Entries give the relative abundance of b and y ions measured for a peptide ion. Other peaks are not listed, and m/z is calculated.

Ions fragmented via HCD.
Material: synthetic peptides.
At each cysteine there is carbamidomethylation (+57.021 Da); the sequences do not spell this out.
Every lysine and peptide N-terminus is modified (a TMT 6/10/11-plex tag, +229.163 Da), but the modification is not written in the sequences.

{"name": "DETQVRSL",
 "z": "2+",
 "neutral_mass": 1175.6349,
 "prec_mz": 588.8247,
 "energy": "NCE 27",
 "data": [[219.134, 160, "y2"], [345.197, 340, "b1"], [375.235, 70, "y3"], [474.240, 330, "b2"], [479.761, 999, "b6++"], [523.277, 260, "b7++"], [575.287, 90, "b3"], [802.414, 160, "b5"], [832.452, 210, "y7"]]}

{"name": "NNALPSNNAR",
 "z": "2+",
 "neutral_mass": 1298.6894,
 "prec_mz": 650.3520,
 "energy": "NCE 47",
 "data": [[175.119, 519, "y1"], [246.156, 130, "y2"], [344.213, 310, "b1"], [360.199, 70, "y3"], [458.256, 729, "b2"], [474.242, 40, "y4"], [529.293, 999, "b3"], [561.274, 40, "y5"], [642.377, 490, "b4"], [658.327, 290, "y6"], [771.411, 60, "y7"], [826.462, 30, "b6"], [842.448, 60, "y8"], [940.505, 40, "b7"], [956.491, 40, "y9"]]}

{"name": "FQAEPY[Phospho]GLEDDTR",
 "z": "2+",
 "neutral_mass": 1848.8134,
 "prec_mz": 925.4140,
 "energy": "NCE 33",
 "data": [[175.119, 100, "y1"], [276.167, 999, "y2"], [377.239, 200, "b1"], [391.194, 180, "y3"], [505.297, 200, "b2"], [506.221, 80, "y4"], [573.229, 10, "y9++"], [576.334, 170, "b3"], [635.263, 30, "y5"], [705.377, 549, "b4"], [802.430, 10, "b5"], [805.369, 30, "y7"], [1045.459, 20, "b6"], [1102.481, 20, "b7"], [1145.451, 240, "y9"], [1215.565, 20, "b8"], [1274.494, 10, "y10"], [1344.607, 40, "b9"], [1345.531, 70, "y11"], [1459.634, 50, "b10"], [1574.661, 140, "b11"], [1675.709, 20, "b12"]]}

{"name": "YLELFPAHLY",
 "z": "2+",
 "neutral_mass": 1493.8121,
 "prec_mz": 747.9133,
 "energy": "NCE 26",
 "data": [[295.165, 20, "y2"], [393.234, 10, "b1"], [432.224, 100, "y3"], [506.318, 10, "b2"], [600.314, 190, "y5"], [600.834, 999, "b8++"], [635.360, 40, "b3"], [657.376, 669, "b9++"], [748.444, 130, "b4"], [860.466, 10, "y7"], [895.513, 350, "b5"], [992.565, 20, "b6"], [1063.603, 390, "b7"], [1200.661, 30, "b8"]]}

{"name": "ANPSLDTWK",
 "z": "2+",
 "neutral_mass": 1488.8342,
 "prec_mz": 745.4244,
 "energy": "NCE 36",
 "data": [[301.207, 729, "b1"], [376.276, 659, "y1"], [415.250, 969, "b2"], [512.303, 70, "b3"], [562.355, 350, "y2"], [599.335, 250, "b4"], [663.403, 879, "y3"], [712.419, 90, "b5"], [778.430, 240, "y4"], [827.446, 739, "b6"], [891.514, 180, "y5"], [928.494, 160, "b7"], [978.546, 140, "y6"], [1075.599, 999, "y7"], [1114.573, 80, "b8"], [1189.641, 270, "y8"]]}

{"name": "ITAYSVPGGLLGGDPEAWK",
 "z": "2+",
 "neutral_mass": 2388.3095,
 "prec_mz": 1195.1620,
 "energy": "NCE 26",
 "data": [[343.254, 130, "b1"], [376.276, 148, "y1"], [444.302, 55, "b2"], [515.339, 92, "b3"], [562.355, 111, "y2"], [633.392, 92, "y3"], [678.402, 185, "b4"], [763.414, 55, "y13++"], [765.434, 185, "b5"], [859.488, 888, "y5"], [864.503, 999, "b6"], [974.514, 37, "y6"], [1088.557, 111, "y8"], [1188.683, 55, "b10"], [1201.641, 55, "y9"], [1301.767, 55, "b11"], [1525.821, 389, "y13"], [1530.837, 204, "b14"]]}

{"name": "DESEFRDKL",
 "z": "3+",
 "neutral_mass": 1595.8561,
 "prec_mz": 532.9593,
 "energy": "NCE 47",
 "data": [[132.102, 50, "y1"], [345.197, 999, "b1"], [380.748, 60, "y4++"], [454.282, 390, "y5++"], [474.240, 899, "b2"], [489.360, 719, "y2"], [497.246, 70, "b6++"], [554.759, 120, "b7++"], [561.272, 759, "b3"], [604.387, 360, "y3"], [626.840, 100, "y8++"], [690.314, 719, "b4"], [837.383, 120, "b5"], [1108.511, 40, "b7"]]}

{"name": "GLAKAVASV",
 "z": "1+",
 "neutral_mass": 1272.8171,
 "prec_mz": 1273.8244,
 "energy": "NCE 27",
 "data": [[400.276, 40, "b2"], [471.313, 40, "b3"], [803.519, 140, "y6"], [828.571, 500, "b4"], [874.556, 90, "y7"], [899.608, 539, "b5"], [987.640, 40, "y8"], [998.676, 999, "b6"], [1069.713, 769, "b7"], [1156.745, 470, "b8"]]}